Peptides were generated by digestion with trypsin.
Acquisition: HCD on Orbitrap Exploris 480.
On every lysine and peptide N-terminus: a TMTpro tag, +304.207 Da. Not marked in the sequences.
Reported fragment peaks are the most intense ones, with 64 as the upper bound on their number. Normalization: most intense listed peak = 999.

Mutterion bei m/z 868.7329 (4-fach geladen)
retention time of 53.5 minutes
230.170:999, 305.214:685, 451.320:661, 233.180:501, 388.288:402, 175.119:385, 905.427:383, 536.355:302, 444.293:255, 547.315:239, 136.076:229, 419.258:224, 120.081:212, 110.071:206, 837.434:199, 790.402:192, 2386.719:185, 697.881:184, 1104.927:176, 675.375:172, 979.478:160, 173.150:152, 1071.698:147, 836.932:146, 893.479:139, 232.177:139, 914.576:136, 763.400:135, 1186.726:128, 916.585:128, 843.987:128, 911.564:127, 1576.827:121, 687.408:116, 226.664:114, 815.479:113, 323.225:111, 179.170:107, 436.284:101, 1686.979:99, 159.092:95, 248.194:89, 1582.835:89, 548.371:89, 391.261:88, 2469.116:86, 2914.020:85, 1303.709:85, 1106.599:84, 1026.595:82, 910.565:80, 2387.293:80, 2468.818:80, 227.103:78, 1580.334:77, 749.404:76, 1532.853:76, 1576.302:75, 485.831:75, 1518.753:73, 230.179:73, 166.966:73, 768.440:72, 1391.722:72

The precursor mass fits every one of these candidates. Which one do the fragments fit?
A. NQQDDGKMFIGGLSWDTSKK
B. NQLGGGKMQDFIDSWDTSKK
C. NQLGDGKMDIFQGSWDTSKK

A fits best. Matching the b and y ions to the spectrum gives 17 for A, 7 for B and 7 for C.

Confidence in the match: confident
Labelled peaks: immonium F (120.081), immonium W (159.092), whole tag (305.214), a1 (391.261), b1 (419.258), y1 (451.320), y3 2+ (485.831), y4 2+ (536.355), b2 (547.315), b3 (675.375), b7 2+ (697.881), b8 2+ (763.400), internal GKMF (768.440), b4 (790.402), y9 2+ (815.479), b9 2+ (836.932), b9 2+ M+1 (837.434), y10 2+ (843.987), b10 2+ (893.479), b5 (905.427), y4 (1071.698), y5 (1186.726), y10 (1686.979)